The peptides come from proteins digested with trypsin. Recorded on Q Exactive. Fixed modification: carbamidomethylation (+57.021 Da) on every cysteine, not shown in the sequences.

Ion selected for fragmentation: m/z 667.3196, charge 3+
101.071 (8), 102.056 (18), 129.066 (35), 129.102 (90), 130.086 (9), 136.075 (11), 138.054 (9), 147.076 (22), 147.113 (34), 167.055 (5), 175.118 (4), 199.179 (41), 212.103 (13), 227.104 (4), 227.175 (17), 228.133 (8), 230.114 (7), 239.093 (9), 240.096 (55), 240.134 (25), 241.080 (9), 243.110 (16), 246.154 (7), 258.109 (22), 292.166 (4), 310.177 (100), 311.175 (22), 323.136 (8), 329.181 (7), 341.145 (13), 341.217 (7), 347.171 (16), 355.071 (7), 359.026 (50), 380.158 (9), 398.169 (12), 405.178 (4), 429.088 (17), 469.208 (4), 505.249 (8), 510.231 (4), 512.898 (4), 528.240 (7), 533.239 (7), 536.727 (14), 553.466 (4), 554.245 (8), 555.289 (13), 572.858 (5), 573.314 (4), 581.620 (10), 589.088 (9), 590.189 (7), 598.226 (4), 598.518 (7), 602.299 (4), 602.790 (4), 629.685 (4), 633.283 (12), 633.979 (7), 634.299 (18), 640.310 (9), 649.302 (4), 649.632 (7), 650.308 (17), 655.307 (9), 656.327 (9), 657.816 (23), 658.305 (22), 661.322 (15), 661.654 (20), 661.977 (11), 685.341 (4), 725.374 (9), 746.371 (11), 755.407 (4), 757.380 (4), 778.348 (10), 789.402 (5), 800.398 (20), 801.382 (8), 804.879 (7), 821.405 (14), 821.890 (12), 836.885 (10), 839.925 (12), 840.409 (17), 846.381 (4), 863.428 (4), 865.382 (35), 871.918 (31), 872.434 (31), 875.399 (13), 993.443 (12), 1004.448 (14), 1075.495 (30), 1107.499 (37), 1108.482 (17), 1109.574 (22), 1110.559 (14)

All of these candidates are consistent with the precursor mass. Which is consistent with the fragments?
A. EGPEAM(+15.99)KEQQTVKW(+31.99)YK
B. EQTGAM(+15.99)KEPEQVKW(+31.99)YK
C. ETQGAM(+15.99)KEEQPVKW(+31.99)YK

Choose B, EQTGAM(+15.99)KEPEQVKW(+31.99)YK.

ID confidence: 0.90
Annotated peaks:
mz,ion
101.071,immonium Q
102.056,a1+
129.102,y1-H2O+
130.086,y1-NH3+
136.075,immonium Y
147.076,y2-NH3++
147.113,y1+
230.114,a2+
240.096,b2-H2O+
241.080,b2-NH3+
258.109,b2+
292.166,y2-H2O+
310.177,y2+
341.145,b3-H2O+
398.169,b4-H2O+
405.178,internal M(+15.99)KE
469.208,b5-H2O+
528.240,y3+
555.289,y8++
581.620,y14+++
661.322,precursor-H2O+++
661.654,precursor-NH3+++
725.374,y11-CH4SO++
755.407,y5+
757.380,y11++
789.402,y13-CH4SO++
800.398,internal PEQVKW(+31.99)
821.405,y13++
836.885,b14-H2O++
839.925,y14-CH4SO++
863.428,y14-NH3++
871.918,y14++
1109.574,y8+